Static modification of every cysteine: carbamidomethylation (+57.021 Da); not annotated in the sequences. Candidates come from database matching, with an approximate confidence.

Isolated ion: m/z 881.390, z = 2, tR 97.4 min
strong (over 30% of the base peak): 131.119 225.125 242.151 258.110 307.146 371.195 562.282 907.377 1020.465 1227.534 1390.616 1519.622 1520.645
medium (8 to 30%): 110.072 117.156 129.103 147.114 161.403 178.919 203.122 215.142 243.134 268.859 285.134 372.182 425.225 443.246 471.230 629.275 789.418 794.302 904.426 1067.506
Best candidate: IQEYCYDNIHFMK via the M+1 peak (prob. 90%)
Elemental formula: C79H113N19O23S2
Calculated mass: 1759.7698 Da
Matched intensity: 60%
Taxon: Homo sapiens
Measured neutral mass: 1760.765 Da (M+1 peak)
Order not shown by the fragments: I1-Q2, N8-I9, F11-M12
Fragment matches: {"imm H": 110.072, "y1-H2O": 129.103, "y1": 147.114, "b2-NH3": 225.125, "b2": 242.151, "internal QE": 258.110, "internal HF": 285.134, "b3": 371.195, "y3": 425.225, "y4": 562.282, "y6": 789.418, "y7": 904.426, "y8": 1067.506, "y9": 1227.534, "y10": 1390.616, "y11": 1519.622}

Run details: organism=Homo sapiens. Experimental condition: strain: HMEC; material: cell line. Proteolysis was carried out with trypsin. The method of fragmentation was HCD.